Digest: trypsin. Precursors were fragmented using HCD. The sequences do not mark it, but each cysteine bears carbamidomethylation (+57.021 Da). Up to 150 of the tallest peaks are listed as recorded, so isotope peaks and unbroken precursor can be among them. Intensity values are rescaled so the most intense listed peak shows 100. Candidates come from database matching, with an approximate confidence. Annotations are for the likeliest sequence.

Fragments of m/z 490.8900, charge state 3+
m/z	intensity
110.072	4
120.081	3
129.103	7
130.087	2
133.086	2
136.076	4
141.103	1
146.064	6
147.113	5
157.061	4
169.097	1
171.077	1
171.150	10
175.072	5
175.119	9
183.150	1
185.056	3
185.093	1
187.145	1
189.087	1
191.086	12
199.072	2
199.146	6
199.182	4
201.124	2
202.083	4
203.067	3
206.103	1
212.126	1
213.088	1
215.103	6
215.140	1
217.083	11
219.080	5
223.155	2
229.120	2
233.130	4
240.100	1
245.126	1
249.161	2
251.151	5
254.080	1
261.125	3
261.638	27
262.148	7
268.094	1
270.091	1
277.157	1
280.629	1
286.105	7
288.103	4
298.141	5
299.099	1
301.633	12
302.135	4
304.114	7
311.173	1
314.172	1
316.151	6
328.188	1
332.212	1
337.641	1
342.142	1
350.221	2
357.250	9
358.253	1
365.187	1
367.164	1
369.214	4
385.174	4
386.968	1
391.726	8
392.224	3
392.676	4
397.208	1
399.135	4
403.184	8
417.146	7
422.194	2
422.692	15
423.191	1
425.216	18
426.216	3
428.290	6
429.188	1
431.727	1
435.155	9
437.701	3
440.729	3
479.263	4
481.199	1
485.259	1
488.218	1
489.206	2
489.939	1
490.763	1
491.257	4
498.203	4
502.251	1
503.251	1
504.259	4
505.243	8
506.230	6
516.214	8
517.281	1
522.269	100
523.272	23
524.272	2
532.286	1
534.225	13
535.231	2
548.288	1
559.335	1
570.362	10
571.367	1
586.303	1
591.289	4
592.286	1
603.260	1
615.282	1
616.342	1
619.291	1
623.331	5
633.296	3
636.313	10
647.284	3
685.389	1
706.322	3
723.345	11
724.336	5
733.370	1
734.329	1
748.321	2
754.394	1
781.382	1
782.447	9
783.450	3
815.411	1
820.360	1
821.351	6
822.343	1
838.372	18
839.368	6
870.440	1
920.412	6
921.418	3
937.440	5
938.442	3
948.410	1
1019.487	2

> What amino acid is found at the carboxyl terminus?
R, that is, arginine.

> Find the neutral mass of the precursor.
Subtract 1.00728 from the m/z and multiply the result by 3: 1469.648 Da.

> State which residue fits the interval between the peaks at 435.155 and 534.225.
Measured gap 99.070 versus residue mass 99.068: a match to valine (V).

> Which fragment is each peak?
175.119 is y1 +R; 425.216 is y3 +YS; 522.269 is y4 +P; 261.638 is y4^2+; 636.313 is y5 +N; 723.345 is y6 +S; 838.372 is y7 +D; 937.440 is y8 +V; 219.080 is b2 +MS; 435.155 is b4 +SE; 534.225 is b5 +V; 633.296 is b6 +V; 748.321 is b7 +D; 245.126 is y2-NH3; 504.259 is y4-H2O; 505.243 is y4-NH3; 619.291 is y5-NH3; 706.322 is y6-NH3; 820.360 is y7-H2O; 821.351 is y7-NH3; 920.412 is y8-NH3; 1019.487 is y9-NH3; 288.103 is b3-H2O; 417.146 is b4-H2O; 516.214 is b5-H2O; 615.282 is b6-H2O; 191.086 is a2; 506.230 is a5; 157.061 is internal-SS-H2O; 171.150 is internal-VV-CO; 175.072 is internal-SS; 185.056 is internal-DS-H2O; 189.087 is internal-SE-CO; 199.072 is internal-SE-H2O; 199.146 is internal-VV; 201.124 is internal-EV-CO; 202.083 is internal-SN; 203.067 is internal-DS; 215.103 is internal-VD; 217.083 is internal-SE; 229.120 is internal-EV; 233.130 is internal-PY-CO; 261.125 is internal-PY; 286.105 is internal-SSE-H2O; 298.141 is internal-SEV-H2O; 302.135 is internal-VDS; 304.114 is internal-SSE; 314.172 is internal-VVD; 316.151 is internal-SEV; 328.188 is internal-EVV; 403.184 is internal-SSEV; 136.076 is imm Y; 426.216 is y3 isotope; 523.272 is y4 isotope; 524.272 is y4 2nd isotope; 535.231 is b5 isotope; 839.368 is y7 isotope; 921.418 is y8-NH3 isotope; 938.442 is y8 isotope

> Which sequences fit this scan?
1. MSSEVVDSNPYSR [very strong, 99%]

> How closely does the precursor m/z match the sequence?
The expected m/z is 490.8892, making the error +1.7 ppm.

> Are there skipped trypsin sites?
Count: 0.

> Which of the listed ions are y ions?
y1, y3, y4, y5, y6, y7 and y8.

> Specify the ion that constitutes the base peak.
The annotation at m/z 522.269 is y4, which stands for the last 4 residues (PYSR), charge 1+.